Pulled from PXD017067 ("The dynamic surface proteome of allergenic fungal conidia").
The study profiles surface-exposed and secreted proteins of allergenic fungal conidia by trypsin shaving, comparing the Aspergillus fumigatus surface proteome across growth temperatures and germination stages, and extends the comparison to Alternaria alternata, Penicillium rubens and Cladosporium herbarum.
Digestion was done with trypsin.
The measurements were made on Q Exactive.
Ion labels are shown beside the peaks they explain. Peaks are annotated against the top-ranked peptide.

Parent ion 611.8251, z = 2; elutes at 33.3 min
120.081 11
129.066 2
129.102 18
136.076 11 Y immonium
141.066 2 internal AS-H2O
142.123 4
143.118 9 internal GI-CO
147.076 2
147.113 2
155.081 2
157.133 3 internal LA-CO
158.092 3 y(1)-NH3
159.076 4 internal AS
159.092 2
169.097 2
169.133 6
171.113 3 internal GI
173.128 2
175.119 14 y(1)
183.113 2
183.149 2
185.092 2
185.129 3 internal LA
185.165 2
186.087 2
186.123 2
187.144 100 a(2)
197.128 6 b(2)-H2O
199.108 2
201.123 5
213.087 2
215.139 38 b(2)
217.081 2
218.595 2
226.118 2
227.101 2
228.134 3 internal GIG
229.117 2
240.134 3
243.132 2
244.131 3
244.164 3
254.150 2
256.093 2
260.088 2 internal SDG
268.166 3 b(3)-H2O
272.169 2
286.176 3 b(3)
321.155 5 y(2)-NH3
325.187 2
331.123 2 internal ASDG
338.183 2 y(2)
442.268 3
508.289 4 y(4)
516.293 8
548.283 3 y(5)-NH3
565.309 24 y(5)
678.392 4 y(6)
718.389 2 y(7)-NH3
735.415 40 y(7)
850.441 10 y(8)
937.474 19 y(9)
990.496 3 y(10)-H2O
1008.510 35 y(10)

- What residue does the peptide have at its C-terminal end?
  Arginine (R).

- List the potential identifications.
  TLASDGIGGLYR - 0.99

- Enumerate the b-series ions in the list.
  b2 and b3.

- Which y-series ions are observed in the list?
  y1, y2, y4, y5, y6, y7, y8, y9 and y10.

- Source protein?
  ADP/ATP translocase (AA0117_g10573, A0A177D4R6, Alternaria alternata), residues 174 to 185.

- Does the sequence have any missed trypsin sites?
  The peptide contains none.